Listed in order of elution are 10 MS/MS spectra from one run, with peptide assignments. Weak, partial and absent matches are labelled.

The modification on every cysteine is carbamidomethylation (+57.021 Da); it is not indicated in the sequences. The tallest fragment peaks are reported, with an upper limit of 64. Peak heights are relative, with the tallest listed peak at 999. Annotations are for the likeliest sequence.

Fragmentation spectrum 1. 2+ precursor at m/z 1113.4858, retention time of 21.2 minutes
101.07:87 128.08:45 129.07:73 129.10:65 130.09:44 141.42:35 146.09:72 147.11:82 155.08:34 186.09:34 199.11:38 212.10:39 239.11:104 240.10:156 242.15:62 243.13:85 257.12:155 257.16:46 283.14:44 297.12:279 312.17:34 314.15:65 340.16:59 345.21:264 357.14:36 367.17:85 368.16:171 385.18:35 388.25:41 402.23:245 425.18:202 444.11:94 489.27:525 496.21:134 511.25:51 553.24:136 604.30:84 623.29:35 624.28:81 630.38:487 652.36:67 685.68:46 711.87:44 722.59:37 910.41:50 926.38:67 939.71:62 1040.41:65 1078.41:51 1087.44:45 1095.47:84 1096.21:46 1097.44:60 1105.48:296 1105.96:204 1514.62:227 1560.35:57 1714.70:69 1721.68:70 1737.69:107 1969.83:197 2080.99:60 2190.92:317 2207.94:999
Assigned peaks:
ion	m/z
y5	489.27
b3-NH3	297.12
y3	345.21
y4	402.23
y18	1514.62
b5-NH3	425.18
y25	1969.83
b4-NH3	368.16
b2-NH3	240.10
b2	257.12
b7-NH3	553.24
b6-NH3	496.21
b22	1737.69
b2-H2O	239.11
a1	101.07
b4-H2O	367.17
y6	604.30
y1	147.11
b8-NH3	624.28
internal GA	129.07
y10	926.38
y1-H2O	129.10
b3	314.15
b12-NH3	910.41
y1-NH3	130.09
internal PT	199.11
internal DSGP	357.14
b4	385.18
b8-H2O	623.29
internal QG	186.09
internal GP	155.08
Sequences that fit:
* QQGAGAGAAGSAGSGATGGADDSGPTK with a sodium ion in place of a proton (+21.982 Da) (unlocalised) (confidence 40%)

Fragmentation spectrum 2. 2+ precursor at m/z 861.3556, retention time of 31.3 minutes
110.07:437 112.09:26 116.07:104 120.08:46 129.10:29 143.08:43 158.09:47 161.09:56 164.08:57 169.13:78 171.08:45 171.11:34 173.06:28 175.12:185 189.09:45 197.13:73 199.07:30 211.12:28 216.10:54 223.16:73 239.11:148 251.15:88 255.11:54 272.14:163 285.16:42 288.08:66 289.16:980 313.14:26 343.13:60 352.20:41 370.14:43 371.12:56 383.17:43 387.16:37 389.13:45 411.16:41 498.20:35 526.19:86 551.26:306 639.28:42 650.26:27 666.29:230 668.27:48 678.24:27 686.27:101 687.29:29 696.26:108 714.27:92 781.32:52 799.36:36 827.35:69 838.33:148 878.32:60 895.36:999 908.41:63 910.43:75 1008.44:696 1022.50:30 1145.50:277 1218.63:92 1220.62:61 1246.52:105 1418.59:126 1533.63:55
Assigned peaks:
ion	m/z
y8	895.36
y2	289.16
y9	1008.44
y4	551.26
y10	1145.50
y5	666.29
y1	175.12
y2-NH3	272.14
internal TH	239.11
y7	838.33
y13	1418.59
b7-H2O	696.26
a7	686.27
b7	714.27
internal HL	251.15
internal HL-CO	223.16
b8	827.35
internal N(+0.98)GD	288.08
y8-NH3	878.32
b4-H2O	343.13
a2	161.09
y14	1533.63
y6	781.32
y1-NH3	158.09
imm F	120.08
internal TN(+0.98)GD	389.13
b2	189.09
b2-H2O	171.08
internal THL	352.20
internal GDTH	411.16
y3-NH3	387.16
a8	799.36
internal LG	171.11
internal TH-CO	211.12
internal N(+0.98)G	173.06
imm R-NH3	112.09
Sequences that fit:
* STN(+0.98)GDTHLGGDDFDNR (confidence 99%)

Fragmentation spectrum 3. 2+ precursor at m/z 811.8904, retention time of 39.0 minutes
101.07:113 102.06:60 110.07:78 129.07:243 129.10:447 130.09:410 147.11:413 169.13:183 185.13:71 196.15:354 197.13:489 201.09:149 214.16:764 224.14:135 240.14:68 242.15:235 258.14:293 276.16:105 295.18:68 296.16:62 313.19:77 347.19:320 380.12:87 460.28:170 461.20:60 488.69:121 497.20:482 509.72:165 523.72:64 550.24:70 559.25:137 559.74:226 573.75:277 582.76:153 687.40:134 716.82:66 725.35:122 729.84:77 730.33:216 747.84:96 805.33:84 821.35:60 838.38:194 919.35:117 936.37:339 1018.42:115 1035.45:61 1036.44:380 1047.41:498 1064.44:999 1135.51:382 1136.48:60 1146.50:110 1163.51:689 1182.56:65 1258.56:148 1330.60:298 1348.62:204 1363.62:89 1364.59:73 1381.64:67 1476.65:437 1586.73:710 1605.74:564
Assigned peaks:
ion	m/z
b11	1064.44
a2	214.16
b12	1163.51
b11-NH3	1047.41
y1-H2O	129.10
b15	1476.65
y1	147.11
y1-NH3	130.09
a12	1135.51
a11	1036.44
b9	936.37
y3	347.19
b14-NH3	1330.60
y2-H2O	258.14
internal AG	129.07
b2	242.15
y4	460.28
internal AE	201.09
b13-H2O	1258.56
b2-H2O	224.14
y7	687.40
b9-NH3	919.35
a1	101.07
y2	276.16
y14-H2O	1363.62
b3	313.19
y14-NH3	1364.59
internal IA	185.13
b3-H2O	295.18
y14	1381.64
b3-NH3	296.16
b8	821.35
imm E	102.06
Sequences that fit:
* QIAENAGVDGAVIAEK and a calcium ion in place of two protons (+37.947 Da), position not fixed by the fragments (confidence 90%)

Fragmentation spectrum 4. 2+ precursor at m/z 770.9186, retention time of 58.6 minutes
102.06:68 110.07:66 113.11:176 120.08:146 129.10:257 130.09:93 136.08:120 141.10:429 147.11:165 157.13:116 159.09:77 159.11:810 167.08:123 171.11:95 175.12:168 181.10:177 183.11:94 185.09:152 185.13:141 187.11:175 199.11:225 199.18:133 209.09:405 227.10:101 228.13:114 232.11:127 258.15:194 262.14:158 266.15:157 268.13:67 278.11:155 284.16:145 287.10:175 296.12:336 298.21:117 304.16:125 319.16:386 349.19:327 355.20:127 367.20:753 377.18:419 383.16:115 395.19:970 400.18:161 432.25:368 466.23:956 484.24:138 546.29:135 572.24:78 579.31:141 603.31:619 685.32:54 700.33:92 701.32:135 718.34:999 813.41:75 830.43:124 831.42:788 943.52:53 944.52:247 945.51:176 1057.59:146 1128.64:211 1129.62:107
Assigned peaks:
ion	m/z
y7	718.34
b4-H2O	395.19
b5-H2O	466.23
internal SV-CO	159.11
y8	831.42
y6	603.31
b2-H2O	209.09
y3	319.16
y4	432.25
b3-H2O	296.12
y1-H2O	129.10
y9	944.52
a2	199.11
y11	1128.64
internal SVA	258.15
internal SV	187.11
internal N(+0.98)GN	287.10
y1	147.11
internal IN(+0.98)GN	400.18
y2	262.14
internal PSV-H2O	266.15
internal PS	185.09
y10	1057.59
internal PSV	284.16
internal AL	185.13
b6-H2O	579.31
b5	484.24
y7-NH3	701.32
y5	546.29
internal PSVA	355.20
internal PS-H2O	167.08
internal ALI	298.21
internal AL-CO	157.13
internal NL	228.13
b2	227.10
internal VA	171.11
y1-NH3	130.09
y7-H2O	700.33
y8-H2O	813.41
a1	102.06
Sequences that fit:
* EPSVALIIN(+0.98)GNLGDK (confidence 99%)

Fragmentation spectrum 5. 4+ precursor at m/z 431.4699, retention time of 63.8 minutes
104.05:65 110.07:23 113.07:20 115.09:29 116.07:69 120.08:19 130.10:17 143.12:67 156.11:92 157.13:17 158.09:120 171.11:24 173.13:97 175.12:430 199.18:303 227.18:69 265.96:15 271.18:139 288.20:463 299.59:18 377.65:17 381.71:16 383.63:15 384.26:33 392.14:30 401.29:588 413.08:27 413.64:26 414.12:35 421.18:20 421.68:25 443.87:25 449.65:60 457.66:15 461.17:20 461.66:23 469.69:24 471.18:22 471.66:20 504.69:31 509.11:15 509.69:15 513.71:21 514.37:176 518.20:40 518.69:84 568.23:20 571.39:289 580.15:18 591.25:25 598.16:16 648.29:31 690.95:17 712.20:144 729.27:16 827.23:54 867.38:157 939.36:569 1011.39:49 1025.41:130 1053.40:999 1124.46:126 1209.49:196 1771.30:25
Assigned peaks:
ion	m/z
b10	1053.40
y3	401.29
b9	939.36
y2	288.20
y1	175.12
a2	199.18
y5	571.39
b12	1209.49
y4	514.37
y2-NH3	271.18
a10	1025.41
y1-NH3	158.09
b2	227.18
internal GL-CO	143.12
imm M	104.05
y3-NH3	384.26
internal GL	171.11
Sequences that fit:
* LLDQGMAGDNVGLLLR with a calcium ion in place of two protons (+37.947 Da); the site is not settled (confidence 90%)

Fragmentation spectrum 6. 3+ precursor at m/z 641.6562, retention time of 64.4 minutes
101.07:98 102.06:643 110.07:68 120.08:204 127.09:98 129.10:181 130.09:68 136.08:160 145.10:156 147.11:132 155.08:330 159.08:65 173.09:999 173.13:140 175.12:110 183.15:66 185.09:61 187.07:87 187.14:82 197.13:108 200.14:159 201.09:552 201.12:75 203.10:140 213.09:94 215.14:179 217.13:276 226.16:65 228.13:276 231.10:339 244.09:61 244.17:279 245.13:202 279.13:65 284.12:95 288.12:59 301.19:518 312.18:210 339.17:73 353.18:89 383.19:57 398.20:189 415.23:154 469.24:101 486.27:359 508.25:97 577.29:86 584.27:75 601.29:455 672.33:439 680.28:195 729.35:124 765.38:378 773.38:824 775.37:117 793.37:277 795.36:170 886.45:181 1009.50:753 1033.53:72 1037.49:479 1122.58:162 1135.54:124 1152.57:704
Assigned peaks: nothing assigned
Sequences that fit: unknown

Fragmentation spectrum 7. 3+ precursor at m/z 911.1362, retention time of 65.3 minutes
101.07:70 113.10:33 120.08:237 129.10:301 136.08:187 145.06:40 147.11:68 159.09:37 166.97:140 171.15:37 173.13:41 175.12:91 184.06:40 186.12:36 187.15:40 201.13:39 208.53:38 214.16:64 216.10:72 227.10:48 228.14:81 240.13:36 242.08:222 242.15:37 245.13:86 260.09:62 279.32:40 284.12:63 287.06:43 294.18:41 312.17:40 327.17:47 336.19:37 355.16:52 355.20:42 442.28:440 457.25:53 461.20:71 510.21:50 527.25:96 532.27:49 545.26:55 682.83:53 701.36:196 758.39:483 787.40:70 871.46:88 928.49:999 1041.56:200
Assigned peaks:
ion	m/z
y10	928.49
y8	758.39
y4	442.28
imm F	120.08
b3-H2O	242.08
y11	1041.56
y7	701.36
b6-H2O	527.25
y1	175.12
y9	871.46
internal PF	245.13
internal VQ	228.14
internal PFTD	461.20
imm Q	101.07
internal QI-CO	214.16
b3	260.09
b6	545.26
b14^2	682.83
b4-H2O	355.16
a2	145.06
y3-NH3	312.17
internal QI	242.15
internal GK	186.12
Sequences that fit:
* N(+0.98)GSITASSGKPFTDVVQIGIGGSDLGPR (confidence 90%)

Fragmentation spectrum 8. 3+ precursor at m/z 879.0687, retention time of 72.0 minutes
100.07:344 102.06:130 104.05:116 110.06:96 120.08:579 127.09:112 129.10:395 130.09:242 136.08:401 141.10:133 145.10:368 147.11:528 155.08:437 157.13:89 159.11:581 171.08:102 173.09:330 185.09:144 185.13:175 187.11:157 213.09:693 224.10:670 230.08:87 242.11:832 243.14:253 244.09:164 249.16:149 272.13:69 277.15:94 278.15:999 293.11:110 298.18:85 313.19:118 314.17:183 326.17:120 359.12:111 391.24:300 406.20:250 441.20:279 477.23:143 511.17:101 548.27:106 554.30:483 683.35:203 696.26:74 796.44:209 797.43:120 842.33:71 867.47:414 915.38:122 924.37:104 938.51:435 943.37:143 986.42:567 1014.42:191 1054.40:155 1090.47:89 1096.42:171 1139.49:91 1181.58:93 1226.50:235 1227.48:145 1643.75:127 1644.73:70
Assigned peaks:
ion	m/z
y2	278.15
b3-H2O	242.11
internal PD	213.09
internal SV-CO	159.11
imm F	120.08
a11	986.42
y1	147.11
y4	554.30
b2-H2O	155.08
y8	938.51
y7	867.47
imm Y	136.08
y1-H2O	129.10
a2	145.10
b2	173.09
y3	391.24
internal PDID	441.20
internal LE	243.14
internal LEY	406.20
y1-NH3	130.09
b13	1226.50
y5	683.35
b11	1014.42
internal ALE	314.17
internal AL	185.13
internal NE	244.09
internal SV	187.11
internal YI-CO	249.16
internal PD-CO	185.09
b10	943.37
internal ALEY	477.23
imm E	102.06
internal PDI	326.17
imm M	104.05
internal DNE	359.12
internal EY	293.11
internal YI	277.15
internal AL-CO	157.13
internal DN	230.08
internal EAA	272.13
Sequences that fit:
* ATSVGDEGGFAPDIDNEAALEYIMK with a sodium ion in place of a proton (+21.982 Da) (unlocalised) (confidence 90%)

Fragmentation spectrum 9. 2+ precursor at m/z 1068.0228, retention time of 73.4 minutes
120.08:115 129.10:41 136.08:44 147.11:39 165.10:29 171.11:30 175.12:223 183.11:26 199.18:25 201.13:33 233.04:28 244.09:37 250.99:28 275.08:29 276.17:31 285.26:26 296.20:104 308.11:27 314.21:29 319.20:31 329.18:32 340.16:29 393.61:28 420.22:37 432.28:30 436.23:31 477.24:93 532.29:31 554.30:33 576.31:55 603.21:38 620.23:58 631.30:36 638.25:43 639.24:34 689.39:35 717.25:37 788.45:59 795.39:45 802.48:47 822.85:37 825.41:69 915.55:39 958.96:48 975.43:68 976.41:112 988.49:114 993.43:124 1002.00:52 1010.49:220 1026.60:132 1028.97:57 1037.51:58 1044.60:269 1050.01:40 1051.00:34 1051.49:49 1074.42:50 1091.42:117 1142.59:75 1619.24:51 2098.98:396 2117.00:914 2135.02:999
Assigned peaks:
ion	m/z
parent	2135.02
y10	1044.60
y1	175.12
y19^2	1010.49
y10-H2O	1026.60
b10	1091.42
b9	976.41
y5	477.24
y11-NH3	1142.59
y6	576.31
y19-NH3^2	1002.00
b10-NH3	1074.42
y8	802.48
y9	915.55
b6-H2O	603.21
y4	420.22
b3	244.09
b7-H2O	717.25
y7	689.39
y2	276.17
internal PNQ	340.16
Sequences that fit:
* DAGLEPNQIDEILLVGGSTR + a calcium ion in place of two protons (+37.947 Da) (site open) (confidence 90%)

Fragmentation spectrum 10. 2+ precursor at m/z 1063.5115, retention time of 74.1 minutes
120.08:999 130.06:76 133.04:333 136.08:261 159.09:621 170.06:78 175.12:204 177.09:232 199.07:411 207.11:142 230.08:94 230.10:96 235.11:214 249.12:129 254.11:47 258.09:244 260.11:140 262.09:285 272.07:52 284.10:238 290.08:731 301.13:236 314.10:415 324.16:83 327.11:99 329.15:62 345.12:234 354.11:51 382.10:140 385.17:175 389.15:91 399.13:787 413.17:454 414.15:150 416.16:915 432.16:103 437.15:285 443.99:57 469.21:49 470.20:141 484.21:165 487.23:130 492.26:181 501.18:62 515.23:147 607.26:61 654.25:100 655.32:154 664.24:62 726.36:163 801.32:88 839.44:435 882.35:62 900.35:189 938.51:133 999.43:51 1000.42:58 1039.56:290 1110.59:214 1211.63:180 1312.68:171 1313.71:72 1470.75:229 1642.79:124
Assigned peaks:
ion	m/z
b4	413.17
y7	839.44
b3	314.10
b2	199.07
y9	1039.56
imm Y	136.08
y14	1470.75
y10	1110.59
y1	175.12
y4	492.26
y11	1211.63
a4	385.17
y12	1312.68
b5	484.21
y6	726.36
y5	655.32
y8	938.51
y16	1642.79
internal GDG	230.08
Sequences that fit:
* TN(-17.03)DVAGDGTTTATVLAYSMVR (confidence 75%)

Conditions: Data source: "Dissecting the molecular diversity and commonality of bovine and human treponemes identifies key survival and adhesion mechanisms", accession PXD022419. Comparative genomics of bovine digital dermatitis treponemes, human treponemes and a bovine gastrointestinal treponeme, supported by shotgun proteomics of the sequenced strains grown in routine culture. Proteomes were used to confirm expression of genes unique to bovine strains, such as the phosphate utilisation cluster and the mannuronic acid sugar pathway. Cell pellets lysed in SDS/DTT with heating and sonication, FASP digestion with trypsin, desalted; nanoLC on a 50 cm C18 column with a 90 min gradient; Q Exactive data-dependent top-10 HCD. Conditions of this sample: material: cell pellet. The digestion used trypsin. Recorded on Q Exactive.